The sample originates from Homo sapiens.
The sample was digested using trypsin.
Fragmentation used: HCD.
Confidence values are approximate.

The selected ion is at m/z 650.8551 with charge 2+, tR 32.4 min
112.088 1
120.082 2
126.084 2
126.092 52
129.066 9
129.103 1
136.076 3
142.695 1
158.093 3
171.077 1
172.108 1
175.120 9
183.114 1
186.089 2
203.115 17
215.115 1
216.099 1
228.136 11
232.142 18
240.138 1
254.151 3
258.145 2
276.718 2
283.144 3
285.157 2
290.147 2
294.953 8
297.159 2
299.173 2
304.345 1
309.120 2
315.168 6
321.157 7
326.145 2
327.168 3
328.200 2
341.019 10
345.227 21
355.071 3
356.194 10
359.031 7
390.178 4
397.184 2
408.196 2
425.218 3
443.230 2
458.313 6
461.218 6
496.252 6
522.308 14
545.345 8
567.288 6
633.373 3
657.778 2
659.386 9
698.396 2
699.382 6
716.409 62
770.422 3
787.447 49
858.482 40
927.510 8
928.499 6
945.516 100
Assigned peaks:
175.120 y1 +R
232.142 y2 +G
345.227 y3 +L
458.313 y4 +I
545.345 y5 +S
659.386 y6 +N
716.409 y7 +G
787.447 y8 +A
858.482 y9 +A
945.516 y10 +S
171.077 b2 +(+42.01)-GA
356.194 b4 +GK
443.230 b5 +S
158.093 y1-NH3
215.115 y2-NH3
328.200 y3-NH3
698.396 y7-H2O
699.382 y7-NH3
770.422 y8-NH3
927.510 y10-H2O
928.499 y10-NH3
425.218 b5-H2O
496.252 b6-H2O
567.288 b7-H2O
129.066 int(AG)
297.159 int(NSI-H2O)
315.168 int(NSI)
112.088 imm(R-NH3)
Putative peptide: (+42.01)-GAGKSAAGNSILGR (prob. 0.70) or GAGK(+42.01)SAAGNSILGR (prob. 0.25)
Taxon: Homo sapiens | Precursor neutral mass: 1299.696 Da